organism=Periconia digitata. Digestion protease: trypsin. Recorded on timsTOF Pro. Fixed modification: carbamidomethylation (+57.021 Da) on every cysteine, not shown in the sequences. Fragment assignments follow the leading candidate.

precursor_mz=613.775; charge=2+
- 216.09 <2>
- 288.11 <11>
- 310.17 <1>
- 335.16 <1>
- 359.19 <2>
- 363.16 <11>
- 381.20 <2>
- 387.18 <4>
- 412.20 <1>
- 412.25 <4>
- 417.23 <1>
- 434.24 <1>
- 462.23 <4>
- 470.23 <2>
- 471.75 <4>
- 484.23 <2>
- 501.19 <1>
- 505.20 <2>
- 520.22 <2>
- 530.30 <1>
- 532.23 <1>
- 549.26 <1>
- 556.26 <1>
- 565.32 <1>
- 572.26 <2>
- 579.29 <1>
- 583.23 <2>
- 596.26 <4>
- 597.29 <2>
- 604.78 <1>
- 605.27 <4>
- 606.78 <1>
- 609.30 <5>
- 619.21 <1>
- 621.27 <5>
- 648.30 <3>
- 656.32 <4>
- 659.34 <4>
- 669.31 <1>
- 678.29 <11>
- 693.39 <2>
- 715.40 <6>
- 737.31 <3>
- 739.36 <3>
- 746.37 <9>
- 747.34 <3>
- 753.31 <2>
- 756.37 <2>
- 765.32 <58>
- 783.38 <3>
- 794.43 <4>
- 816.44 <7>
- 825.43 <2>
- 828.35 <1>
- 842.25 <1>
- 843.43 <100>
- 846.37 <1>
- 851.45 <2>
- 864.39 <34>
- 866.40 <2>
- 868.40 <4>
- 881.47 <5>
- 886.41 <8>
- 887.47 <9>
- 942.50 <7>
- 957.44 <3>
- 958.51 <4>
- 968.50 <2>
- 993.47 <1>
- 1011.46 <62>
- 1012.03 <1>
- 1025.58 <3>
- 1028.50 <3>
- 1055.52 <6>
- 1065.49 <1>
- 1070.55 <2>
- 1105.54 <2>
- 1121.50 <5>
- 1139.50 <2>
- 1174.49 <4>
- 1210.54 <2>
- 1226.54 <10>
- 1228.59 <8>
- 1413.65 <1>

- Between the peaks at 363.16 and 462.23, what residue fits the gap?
  The step is 99.07; valine (V) has residue mass 99.07 and matches it.

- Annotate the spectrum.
  * 520.22 = y4
* 621.27 = y5 +T
* 678.29 = y6 +G
* 765.32 = y7 +S
* 864.39 = y8 +V
* 1011.46 = y9 +F
* 1139.50 = y10 +Q
* 216.09 = b2 +SQ
* 363.16 = b3 +F
* 462.23 = b4 +V
* 549.26 = b5 +S
* 846.37 = y8-H2O
* 1121.50 = y10-H2O
* 532.23 = b5-NH3
* 335.16 = a3
* 434.24 = a4
* 604.78 = parent-H2O(2+)
* 605.27 = parent-NH3(2+)
* 1226.54 = parent
* 288.11 = int(GTE)

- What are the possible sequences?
  SQFVSGTEEDK [almost certain]

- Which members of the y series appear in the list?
  y4, y5, y6, y7, y8, y9 and y10.

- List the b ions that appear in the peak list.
  b2, b3, b4 and b5.